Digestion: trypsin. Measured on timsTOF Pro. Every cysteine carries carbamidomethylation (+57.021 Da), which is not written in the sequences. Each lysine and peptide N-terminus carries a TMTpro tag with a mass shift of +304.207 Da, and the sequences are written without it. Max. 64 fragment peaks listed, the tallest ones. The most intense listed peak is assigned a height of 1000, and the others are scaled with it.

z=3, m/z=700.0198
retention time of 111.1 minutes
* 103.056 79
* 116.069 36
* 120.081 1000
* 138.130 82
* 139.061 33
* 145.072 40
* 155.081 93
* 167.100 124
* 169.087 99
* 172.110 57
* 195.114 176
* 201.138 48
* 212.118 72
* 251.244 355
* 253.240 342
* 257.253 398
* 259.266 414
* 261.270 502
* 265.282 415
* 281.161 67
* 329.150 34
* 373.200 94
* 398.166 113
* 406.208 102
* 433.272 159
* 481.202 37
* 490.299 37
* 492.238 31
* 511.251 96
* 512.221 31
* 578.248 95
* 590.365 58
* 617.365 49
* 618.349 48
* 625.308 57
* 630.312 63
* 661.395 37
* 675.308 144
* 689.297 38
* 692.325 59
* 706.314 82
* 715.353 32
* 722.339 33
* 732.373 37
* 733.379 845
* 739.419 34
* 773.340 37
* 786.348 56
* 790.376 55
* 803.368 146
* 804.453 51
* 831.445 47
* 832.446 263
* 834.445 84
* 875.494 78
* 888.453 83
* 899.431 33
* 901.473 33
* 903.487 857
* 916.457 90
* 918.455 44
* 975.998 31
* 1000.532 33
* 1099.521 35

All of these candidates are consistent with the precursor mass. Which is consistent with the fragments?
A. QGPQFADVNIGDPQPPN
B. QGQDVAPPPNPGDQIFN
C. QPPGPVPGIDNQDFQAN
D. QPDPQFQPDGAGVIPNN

B

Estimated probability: 99%
Labelled peaks: 120.081 [imm. F] | 398.166 [internal PGDQ] | 406.208 [internal PPPN] | 433.272 [b1] | 481.202 [internal PNPGD] | 490.299 [b2] | 511.251 [internal PGDQI] | 590.365 [a3] | 618.349 [b3] | 675.308 [y6-18] | 733.379 [b4] | 773.340 [y7-17] | 790.376 [y7] | 804.453 [a5] | 832.446 [b5] | 875.494 [a6] | 903.487 [b6] | 1000.532 [b7]